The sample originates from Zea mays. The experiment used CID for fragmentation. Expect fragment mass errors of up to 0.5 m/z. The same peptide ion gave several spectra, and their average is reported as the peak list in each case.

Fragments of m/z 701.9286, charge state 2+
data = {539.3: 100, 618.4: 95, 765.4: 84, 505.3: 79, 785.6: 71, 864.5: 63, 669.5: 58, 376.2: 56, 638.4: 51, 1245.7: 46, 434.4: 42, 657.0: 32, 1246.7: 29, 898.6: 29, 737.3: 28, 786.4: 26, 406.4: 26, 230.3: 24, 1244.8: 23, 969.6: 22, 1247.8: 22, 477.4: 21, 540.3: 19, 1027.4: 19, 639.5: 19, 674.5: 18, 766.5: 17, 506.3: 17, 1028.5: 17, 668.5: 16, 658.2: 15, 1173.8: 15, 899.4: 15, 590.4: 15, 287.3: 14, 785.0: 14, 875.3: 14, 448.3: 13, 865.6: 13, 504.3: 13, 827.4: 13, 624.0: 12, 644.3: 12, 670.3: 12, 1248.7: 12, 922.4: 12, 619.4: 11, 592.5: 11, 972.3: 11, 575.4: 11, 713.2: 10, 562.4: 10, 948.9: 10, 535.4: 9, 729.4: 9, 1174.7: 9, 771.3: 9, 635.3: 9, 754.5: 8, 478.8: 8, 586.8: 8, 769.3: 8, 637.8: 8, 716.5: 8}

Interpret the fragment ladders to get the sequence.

Neutral precursor mass: 1401.843 Da, from m/z 701.9286 at charge 2+.

Beginning at water plus a proton (19.018), read the y ions from the C-terminus:
y1 376.2: +357.2 = K(+229.16)
y2 539.3: +163.1 = Y
y3 638.4: +99.1 = V
y4 785.6: +147.2 = F
y5 898.6: +113.0 = L/I
y6 969.6: +71.0 = A
The whole peptide (MH+) lies 433.2 above the last y ion, matching a gap that could be C + T, or F + G, or G + M(+15.99), after taking off the terminal +229.16

The b-ion series, read from the N-terminus, with a start of 1.007 (one proton):
b1 287.3: +286.3 = G with the terminal +229.16
b2 434.4: +147.1 = F
b3 505.3: +70.9 = A
b4 618.4: +113.1 = L/I
b5 765.4: +147.0 = F
b6 864.5: +99.1 = V
b7 1027.4: +162.9 = Y
Step from the last b ion to MH+ less water: 357.4 = K(+229.16)

The peptide matched here is (+229.16)-GFALFVYK(+229.16); its mass is calculated as 1401.843 Da. Note that the steps do not separate L from I.

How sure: secure, 99%
Identified fragments:
- 287.3: b(1)
- 376.2: y(1)
- 406.4: a(2)
- 434.4: b(2)
- 477.4: a(3)
- 505.3: b(3)
- 506.3: b(3)+i
- 539.3: y(2)
- 540.3: y(2)+i
- 618.4: b(4)
- 619.4: b(4)+i
- 638.4: y(3)
- 639.5: y(3)+i
- 765.4: b(5)
- 766.5: b(5)+i
- 785.6: y(4)
- 786.4: y(4)+i
- 864.5: b(6)
- 865.6: b(6)+i
- 898.6: y(5)
- 899.4: y(5)+i
- 969.6: y(6)
- 1027.4: b(7)